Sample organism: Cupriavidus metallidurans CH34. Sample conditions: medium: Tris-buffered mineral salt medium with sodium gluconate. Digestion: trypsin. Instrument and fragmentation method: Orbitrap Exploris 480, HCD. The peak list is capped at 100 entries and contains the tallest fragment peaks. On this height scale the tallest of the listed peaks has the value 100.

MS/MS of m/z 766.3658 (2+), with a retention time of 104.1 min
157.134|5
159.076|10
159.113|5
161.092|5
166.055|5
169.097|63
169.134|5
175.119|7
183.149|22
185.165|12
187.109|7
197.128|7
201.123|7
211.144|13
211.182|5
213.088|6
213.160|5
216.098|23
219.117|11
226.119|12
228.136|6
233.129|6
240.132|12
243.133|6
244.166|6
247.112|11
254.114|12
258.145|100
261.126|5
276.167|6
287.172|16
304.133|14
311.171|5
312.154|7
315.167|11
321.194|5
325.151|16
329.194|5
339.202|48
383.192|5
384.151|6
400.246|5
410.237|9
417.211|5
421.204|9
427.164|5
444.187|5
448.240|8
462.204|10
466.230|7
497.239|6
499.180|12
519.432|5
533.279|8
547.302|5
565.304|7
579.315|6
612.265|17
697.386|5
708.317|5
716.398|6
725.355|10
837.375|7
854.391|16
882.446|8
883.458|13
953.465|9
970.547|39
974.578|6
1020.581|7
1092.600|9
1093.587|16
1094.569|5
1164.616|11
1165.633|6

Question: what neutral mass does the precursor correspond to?
1530.717 Da, which is the difference m/z − 1.00728 multiplied by 2.

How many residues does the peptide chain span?
Number of residues: 15.

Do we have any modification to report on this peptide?
No, none to report.

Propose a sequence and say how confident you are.
1. DPDGNLIEVASYPAA (prob. 99%)

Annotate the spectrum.
y2 +AA at 161.092, y3 +P at 258.145, y4 +Y at 421.204, b2 +DP at 213.088, b5 +DGN at 499.180, b6 +L at 612.265, b7 +I at 725.355, b8 +E at 854.391, b9 +V at 953.465, b7-NH3 at 708.317, b8-NH3 at 837.375, int(PDGN) at 384.151, int(PDGNL) at 497.239

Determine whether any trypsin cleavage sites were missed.
Count: 0.